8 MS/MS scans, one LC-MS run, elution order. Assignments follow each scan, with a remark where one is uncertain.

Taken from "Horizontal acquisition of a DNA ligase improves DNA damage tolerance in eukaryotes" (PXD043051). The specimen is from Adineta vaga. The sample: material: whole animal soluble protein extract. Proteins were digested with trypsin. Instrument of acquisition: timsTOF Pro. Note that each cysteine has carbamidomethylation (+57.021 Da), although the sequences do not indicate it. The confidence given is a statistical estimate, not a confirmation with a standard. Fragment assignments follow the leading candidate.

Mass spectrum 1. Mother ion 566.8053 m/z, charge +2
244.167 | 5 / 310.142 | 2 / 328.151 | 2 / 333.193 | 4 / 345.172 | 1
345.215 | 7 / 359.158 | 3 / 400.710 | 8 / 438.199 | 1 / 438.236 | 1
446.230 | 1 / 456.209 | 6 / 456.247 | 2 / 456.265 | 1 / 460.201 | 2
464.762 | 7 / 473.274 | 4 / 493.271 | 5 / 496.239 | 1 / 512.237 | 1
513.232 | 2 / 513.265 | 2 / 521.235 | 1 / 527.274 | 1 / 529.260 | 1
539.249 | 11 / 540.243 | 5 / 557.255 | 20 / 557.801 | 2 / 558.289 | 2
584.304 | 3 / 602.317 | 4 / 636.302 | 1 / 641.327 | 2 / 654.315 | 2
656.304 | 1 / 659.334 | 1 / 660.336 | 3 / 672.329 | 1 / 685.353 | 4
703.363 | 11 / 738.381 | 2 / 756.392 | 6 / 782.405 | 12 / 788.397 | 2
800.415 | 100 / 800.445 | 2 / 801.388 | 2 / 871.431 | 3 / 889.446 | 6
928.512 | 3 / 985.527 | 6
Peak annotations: y_2 +PK (244.167) | y_3 +T (345.215) | y_4 +Q (473.274) | y_5 +E (602.317) | y_6 +T (703.363) | y_7 +P (800.415) | y_7++ (400.710) | y_8 +K (928.512) | y_8++ (464.762) | y_9 +G (985.527) | y_9++ (493.271) | b_3 +FGK (333.193) | b_6 +PTE (660.336) | b_7 +Q (788.397) | b_8 +T (889.446) | y_4-NH3 (456.247) | y_5-H2O (584.304) | y_6-H2O (685.353) | y_7-H2O (782.405) | b_8-H2O (871.431) | precursor-H2O++ (557.801) | precursor-NH3++ (558.289) | internal-PTE-H2O (310.142) | internal-PTE (328.151) | internal-TEQ (359.158) | internal-PTEQ (456.209) | internal-PTEQT (557.255) | internal-PTEQTP (654.315)
Proposed sequence: FGKPTEQTPK
Reliability: 99%
Modifications: none | Monoisotopic mass: 1131.5924 Da | Neutral mass: 1131.596 Da

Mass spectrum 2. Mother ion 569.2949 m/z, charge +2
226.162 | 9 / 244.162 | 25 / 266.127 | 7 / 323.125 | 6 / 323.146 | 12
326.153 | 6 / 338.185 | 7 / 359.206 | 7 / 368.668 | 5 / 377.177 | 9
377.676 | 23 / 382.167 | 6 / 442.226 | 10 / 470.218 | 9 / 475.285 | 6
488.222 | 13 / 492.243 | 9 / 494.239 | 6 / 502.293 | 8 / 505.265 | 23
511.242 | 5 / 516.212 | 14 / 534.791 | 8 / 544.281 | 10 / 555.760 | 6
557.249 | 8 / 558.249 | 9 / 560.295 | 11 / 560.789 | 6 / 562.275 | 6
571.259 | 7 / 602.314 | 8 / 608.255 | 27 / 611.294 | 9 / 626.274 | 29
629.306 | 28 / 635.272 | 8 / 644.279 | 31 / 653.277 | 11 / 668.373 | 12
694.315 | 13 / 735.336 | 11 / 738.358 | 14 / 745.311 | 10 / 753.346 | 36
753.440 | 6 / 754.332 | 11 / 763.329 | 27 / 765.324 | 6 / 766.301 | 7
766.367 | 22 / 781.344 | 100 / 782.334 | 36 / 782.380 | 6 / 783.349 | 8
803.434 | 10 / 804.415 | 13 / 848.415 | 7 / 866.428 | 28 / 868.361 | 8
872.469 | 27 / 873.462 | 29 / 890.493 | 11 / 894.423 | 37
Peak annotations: y_2 +PK (244.162) | y_6 (668.373) | y_8 +GF (872.469) | y_9++ +H (505.265) | b_3 +AGH (266.127) | b_4 +G (323.146) | b_5 +F (470.218) | b_6 +S (557.249) | b_7 +S (644.279) | b_8 +H (781.344) | b_9 +I (894.423) | b_7-H2O (626.274) | b_8-H2O (763.329) | b_8-H2O++ (382.167) | a_8 (753.346) | a_9 (866.428) | precursor-H2O++ (560.295) | precursor-NH3++ (560.789) | internal-SHI (338.185)
Proposed sequence: AGHGFSSHIPK
Reliability: 50%
Not ruled out: AGHGFSSHLPK, 50%
Mass alone cannot separate the I and L versions.
Neutral mass: 1136.575 Da

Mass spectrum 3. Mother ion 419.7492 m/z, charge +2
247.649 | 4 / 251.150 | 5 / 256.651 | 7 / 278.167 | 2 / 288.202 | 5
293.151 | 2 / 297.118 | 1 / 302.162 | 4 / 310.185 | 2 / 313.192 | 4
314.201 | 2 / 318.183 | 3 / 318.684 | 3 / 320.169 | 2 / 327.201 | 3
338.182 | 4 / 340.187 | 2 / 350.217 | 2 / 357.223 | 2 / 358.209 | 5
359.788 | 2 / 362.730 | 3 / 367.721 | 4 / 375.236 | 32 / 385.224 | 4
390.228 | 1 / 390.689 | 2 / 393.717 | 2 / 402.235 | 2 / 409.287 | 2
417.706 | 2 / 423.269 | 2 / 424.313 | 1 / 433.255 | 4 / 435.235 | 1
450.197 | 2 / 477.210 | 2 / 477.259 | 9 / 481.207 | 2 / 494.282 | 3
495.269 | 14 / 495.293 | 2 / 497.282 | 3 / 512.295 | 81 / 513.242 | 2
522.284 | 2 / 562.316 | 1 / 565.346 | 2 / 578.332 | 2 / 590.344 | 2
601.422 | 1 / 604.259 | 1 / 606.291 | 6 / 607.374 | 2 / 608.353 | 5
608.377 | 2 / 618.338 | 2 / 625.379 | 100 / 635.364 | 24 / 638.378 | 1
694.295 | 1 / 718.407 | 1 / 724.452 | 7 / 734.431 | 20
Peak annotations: y_2 +IR (288.202) | y_3 +S (375.236) | y_4 +H (512.295) | y_4++ (256.651) | y_5 +L (625.379) | y_5++ (313.192) | y_6 +V (724.452) | y_6++ (362.730) | b_3 +NVL (327.201) | y_3-H2O (357.223) | y_3-NH3 (358.209) | y_4-H2O (494.282) | y_4-NH3 (495.269) | y_4-H2O++ (247.649) | y_5-H2O (607.374) | y_5-NH3 (608.353) | internal-LH (251.150) | internal-LHS (338.182) | internal-VLH (350.217)
Proposed sequence: NVLHSIR
Reliability: 95%
Modifications: none | Monoisotopic mass: 837.4821 Da | Neutral mass: 837.484 Da

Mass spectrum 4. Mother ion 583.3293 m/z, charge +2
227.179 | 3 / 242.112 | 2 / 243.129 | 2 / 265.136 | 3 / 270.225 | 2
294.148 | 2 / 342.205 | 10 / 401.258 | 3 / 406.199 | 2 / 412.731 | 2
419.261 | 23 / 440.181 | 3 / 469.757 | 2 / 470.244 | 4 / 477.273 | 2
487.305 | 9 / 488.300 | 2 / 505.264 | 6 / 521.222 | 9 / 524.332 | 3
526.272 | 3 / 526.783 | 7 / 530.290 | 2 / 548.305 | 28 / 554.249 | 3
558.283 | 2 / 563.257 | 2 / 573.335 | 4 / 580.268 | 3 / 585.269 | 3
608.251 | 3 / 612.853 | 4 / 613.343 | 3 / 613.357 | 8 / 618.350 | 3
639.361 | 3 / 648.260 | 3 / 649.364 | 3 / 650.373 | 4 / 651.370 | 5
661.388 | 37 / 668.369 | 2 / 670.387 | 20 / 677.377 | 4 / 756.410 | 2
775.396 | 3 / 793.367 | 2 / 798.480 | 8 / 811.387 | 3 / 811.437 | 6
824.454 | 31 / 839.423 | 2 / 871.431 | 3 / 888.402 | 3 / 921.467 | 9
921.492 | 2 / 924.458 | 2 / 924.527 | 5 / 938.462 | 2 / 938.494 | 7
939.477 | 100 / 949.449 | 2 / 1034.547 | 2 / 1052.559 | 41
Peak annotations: y_4 (419.261) | y_5 +E (548.305) | y_6 +I (661.388) | y_7 +Y (824.454) | y_7++ (412.731) | y_8 +D (939.477) | y_8++ (470.244) | y_9 +L (1052.559) | y_9++ (526.783) | b_2 +IL (227.179) | b_3 +D (342.205) | b_4 +Y (505.264) | b_5 +I (618.350) | y_4-H2O (401.258) | y_5-H2O (530.290) | y_8-H2O (921.467) | y_9-H2O (1034.547) | a_4 (477.273) | internal-YIE (406.199) | internal-DYIE (521.222)
Proposed sequence: ILDYIESGKK
Reliability: 99%
Modifications: none | Monoisotopic mass: 1164.6390 Da | Neutral mass: 1164.644 Da

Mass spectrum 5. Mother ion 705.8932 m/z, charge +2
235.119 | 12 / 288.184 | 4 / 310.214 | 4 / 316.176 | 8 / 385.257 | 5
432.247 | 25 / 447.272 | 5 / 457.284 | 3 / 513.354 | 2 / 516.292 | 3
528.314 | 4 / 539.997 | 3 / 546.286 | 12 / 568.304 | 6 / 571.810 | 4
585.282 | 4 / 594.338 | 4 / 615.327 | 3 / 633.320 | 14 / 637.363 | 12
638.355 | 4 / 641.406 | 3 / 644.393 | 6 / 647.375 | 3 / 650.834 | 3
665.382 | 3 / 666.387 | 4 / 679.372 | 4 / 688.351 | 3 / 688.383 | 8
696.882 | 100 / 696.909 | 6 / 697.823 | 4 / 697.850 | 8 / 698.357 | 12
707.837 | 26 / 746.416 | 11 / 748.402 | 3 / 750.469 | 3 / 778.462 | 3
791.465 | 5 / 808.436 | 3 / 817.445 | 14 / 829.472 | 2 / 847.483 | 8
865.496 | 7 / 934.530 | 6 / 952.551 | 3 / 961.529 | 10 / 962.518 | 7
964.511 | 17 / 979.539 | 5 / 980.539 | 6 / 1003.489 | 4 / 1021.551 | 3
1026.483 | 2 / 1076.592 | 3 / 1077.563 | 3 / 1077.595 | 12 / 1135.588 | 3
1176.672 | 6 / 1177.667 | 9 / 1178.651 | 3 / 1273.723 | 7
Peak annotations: y_4 (432.247) | y_5 +N (546.286) | y_6 +S (633.320) | y_7 +L (746.416) | y_8 +A (817.445) | y_9 +F (964.511) | y_10 +I (1077.595) | y_11 +V (1176.672) | y_12 +P (1273.723) | y_12++ (637.363) | b_2 +HP (235.119) | b_4 +VI (447.272) | b_5 +F (594.338) | b_6 +A (665.382) | b_7 +L (778.462) | b_8 +S (865.496) | b_9 +N (979.539) | b_10 +P (1076.592) | b_3-H2O (316.176) | b_6-H2O (647.375) | b_8-H2O (847.483) | b_9-H2O (961.529) | b_9-NH3 (962.518) | a_7 (750.469) | precursor-H2O++ (696.882) | internal-PVI (310.214) | internal-PVIF (457.284) | internal-PVIFAL (641.406) | b_9 iso1 (980.539)
Proposed sequence: HPVIFALSNPTSK
Reliability: 99%
Modifications: none | Monoisotopic mass: 1409.7667 Da | Neutral mass: 1409.772 Da

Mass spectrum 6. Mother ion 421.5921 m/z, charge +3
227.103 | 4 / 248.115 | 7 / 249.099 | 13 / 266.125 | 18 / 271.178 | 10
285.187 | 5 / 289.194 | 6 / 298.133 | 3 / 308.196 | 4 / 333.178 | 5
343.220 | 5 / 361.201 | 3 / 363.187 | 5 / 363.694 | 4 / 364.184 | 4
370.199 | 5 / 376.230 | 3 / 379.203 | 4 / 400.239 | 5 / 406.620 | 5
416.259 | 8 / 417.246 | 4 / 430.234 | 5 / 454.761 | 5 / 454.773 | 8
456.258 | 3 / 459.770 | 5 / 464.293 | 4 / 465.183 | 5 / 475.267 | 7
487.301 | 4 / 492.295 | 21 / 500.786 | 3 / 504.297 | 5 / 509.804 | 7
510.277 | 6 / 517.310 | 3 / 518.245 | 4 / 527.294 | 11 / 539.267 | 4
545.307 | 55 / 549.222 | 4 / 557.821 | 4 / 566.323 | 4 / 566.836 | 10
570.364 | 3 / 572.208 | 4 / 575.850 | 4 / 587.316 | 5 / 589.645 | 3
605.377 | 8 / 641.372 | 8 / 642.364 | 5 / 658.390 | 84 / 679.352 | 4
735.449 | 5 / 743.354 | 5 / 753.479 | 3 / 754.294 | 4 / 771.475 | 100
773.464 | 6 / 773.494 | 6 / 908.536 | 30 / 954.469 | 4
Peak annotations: y_3 +QLR (416.259) | y_4 +E (545.307) | y_5 +L (658.390) | y_6 +L (771.475) | b_3 +HLQ (379.203) | b_4 +I (492.295) | b_5 +L (605.377) | y_2-NH3 (271.178) | y_4-H2O (527.294) | y_5-NH3 (641.372) | b_3-H2O (361.201) | b_4-NH3 (475.267)
Proposed sequence: HLQILLEQLR
Reliability: 60%
Not ruled out: HQLILLEQLR, 35%
The order of two neighbouring residues is in doubt.
Neutral mass: 1261.754 Da

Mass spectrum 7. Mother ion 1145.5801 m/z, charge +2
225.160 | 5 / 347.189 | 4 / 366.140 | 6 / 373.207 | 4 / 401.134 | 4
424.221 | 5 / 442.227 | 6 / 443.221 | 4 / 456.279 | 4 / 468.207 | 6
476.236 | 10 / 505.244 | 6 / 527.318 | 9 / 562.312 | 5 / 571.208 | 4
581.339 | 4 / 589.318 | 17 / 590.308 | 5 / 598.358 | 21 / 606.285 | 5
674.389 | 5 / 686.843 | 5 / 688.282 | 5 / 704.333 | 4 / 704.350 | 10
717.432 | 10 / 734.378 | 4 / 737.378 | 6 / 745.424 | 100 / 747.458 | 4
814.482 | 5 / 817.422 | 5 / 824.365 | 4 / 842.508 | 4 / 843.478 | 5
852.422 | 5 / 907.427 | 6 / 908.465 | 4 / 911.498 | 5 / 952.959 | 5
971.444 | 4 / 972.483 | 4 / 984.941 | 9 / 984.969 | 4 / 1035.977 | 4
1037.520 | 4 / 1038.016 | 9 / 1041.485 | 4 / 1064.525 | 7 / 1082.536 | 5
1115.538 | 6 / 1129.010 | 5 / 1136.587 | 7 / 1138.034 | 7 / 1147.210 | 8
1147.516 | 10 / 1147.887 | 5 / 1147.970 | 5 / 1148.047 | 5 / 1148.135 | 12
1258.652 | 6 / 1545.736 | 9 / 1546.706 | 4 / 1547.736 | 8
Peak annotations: y_3 +EAK (347.189) | y_4 +E (476.236) | y_5 +I (589.318) | y_6 +D (704.350) | y_7 +I (817.422) | y_14 (1545.736) | b_5 (527.318) | b_6 +A (598.358) | b_7 +F (745.424) | b_14++ (737.378) | b_18++ (972.483) | b_2-NH3 (225.160) | b_6-NH3 (581.339) | b_9-H2O (911.498) | a_7 (717.432) | precursor-H2O++ (1136.587)
Proposed sequence: LKGDIAFPSATENEIDIEEAK
Reliability: 45%
Not ruled out: LKGDIAFPSATENEIDLEEAK, 45%
Mass alone cannot separate the I and L versions.
Neutral mass: 2289.146 Da

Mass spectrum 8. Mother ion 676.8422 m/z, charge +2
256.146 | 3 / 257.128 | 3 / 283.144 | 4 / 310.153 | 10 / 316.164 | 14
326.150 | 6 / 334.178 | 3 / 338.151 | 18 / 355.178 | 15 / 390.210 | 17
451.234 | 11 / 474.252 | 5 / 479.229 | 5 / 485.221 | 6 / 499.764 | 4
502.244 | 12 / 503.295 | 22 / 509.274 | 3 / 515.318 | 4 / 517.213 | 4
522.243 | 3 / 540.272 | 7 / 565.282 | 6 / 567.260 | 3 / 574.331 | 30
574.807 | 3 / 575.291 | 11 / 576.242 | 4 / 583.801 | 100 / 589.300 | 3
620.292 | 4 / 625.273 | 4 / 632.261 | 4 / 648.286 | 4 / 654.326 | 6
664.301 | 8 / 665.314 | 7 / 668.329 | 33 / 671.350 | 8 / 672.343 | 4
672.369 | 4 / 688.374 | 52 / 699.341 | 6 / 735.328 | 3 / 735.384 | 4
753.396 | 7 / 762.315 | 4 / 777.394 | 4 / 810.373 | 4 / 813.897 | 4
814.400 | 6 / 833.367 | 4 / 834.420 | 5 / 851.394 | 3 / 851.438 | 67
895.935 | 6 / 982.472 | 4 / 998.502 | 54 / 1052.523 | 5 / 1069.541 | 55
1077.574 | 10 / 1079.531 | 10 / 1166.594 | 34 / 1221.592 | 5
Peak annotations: y_3 +SQR (390.210) | y_4 +L (503.295) | y_5 +A (574.331) | y_6 +N (688.374) | y_7 +Y (851.438) | y_8 +F (998.502) | y_8++ (499.764) | y_9 +A (1069.541) | y_10 +P (1166.594) | y_10++ (583.801) | b_3 +WPA (355.178) | b_4 +F (502.244) | b_5 +Y (665.314) | y_6-NH3 (671.350) | y_7-NH3 (834.420) | y_9-NH3 (1052.523) | y_10-NH3++ (575.291) | b_6-NH3 (762.315) | b_7-NH3 (833.367) | a_2 (256.146) | a_4 (474.252) | precursor-NH3++ (668.329) | internal-PAF (316.164) | internal-PAFY (479.229)
Proposed sequence: WPAFYNALSQR
Reliability: 99%
Modifications: none | Monoisotopic mass: 1351.6673 Da | Neutral mass: 1351.670 Da
Further peaks fit a co-eluting peptide: YLGPAVLMQAYK [z=2] - b_3 (334.178) | y_4 (509.274) | y_6 (753.396) | y_10 (1077.574)